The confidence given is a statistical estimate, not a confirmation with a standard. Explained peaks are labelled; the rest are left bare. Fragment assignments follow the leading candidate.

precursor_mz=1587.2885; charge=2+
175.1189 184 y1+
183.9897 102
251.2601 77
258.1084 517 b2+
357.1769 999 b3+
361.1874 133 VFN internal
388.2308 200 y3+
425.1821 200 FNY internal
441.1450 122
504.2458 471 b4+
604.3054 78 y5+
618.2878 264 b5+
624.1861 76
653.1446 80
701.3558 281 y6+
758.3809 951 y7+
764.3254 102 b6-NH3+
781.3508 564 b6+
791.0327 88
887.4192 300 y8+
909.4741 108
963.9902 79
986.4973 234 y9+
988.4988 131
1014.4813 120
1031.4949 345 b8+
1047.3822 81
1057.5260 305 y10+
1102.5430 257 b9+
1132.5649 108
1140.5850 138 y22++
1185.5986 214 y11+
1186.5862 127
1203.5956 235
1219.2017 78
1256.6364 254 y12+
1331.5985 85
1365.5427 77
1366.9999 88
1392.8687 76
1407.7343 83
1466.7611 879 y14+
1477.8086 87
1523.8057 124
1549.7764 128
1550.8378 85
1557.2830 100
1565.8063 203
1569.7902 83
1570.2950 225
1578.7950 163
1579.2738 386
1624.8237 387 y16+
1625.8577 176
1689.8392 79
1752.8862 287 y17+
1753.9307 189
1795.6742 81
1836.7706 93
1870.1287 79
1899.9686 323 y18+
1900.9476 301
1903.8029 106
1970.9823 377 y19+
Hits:
1. (carb)-DVVFNYLHATAFQGTPLAQAVEGPSENVR (99%)
Calculated mass: 3172.5578 Da; Mass error: +1.5 ppm; Matched intensity: 66%; Cleavages seen: 23 of 28; Source protein: Cytochrome b-c1 complex subunit 1, mitochondrial (UQCRC1, P31930); Residues: 181-209; Measured neutral mass: 3172.562 Da

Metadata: The analysed material came from Homo sapiens. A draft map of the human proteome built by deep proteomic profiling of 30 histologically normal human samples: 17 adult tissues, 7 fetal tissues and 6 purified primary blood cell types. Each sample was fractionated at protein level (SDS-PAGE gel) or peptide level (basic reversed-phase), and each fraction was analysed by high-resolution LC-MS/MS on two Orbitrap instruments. Recorded for this sample: clinical group: histologically normal; time: adult; material: monocytes; extract: basic reversed-phase peptide fractionation; method: basic reversed-phase fractionation, LTQ Orbitrap Elite; fraction: 02. The digest was prepared with trypsin. Method used for fragmentation: HCD.